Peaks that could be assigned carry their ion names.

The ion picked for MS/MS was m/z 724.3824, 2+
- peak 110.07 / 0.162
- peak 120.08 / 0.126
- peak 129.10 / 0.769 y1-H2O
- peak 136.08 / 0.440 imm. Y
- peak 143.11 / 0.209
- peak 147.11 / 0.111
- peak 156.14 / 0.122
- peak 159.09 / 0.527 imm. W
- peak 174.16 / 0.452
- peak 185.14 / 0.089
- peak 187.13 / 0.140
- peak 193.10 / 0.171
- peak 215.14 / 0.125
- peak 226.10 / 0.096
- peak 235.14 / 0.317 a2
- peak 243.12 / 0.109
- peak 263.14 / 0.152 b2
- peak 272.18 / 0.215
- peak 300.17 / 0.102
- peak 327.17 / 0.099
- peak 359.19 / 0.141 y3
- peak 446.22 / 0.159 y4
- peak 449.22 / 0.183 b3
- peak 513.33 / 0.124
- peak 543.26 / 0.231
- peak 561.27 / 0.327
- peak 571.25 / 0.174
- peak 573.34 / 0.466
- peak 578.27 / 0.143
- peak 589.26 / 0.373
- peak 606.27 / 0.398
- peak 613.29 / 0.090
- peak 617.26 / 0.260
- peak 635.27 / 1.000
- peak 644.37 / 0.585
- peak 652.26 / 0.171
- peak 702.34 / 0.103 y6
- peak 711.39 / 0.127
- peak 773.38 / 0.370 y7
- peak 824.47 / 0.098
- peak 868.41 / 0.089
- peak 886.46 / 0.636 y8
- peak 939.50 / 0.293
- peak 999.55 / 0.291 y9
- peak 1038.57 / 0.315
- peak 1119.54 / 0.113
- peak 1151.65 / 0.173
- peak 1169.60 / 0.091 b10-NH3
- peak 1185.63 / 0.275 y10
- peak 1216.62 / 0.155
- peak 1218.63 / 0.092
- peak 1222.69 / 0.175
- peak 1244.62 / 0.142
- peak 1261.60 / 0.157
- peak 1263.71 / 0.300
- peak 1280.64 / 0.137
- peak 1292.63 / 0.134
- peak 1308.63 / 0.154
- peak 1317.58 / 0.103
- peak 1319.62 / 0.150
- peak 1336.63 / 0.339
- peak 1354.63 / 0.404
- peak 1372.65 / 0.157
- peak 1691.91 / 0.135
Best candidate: YVWILAQQSPDK (confident)
Formula: C68H102N16O19; Calculated mass: 1446.7507 Da; Mass error: -0.3 ppm; Intensity explained: 30%; Bonds covered: 7 of 11; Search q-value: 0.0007; Measured neutral mass: 1446.750 Da; Order taken from the database: Y1-V2, P10-K12

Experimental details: Protease for the digest: trypsin.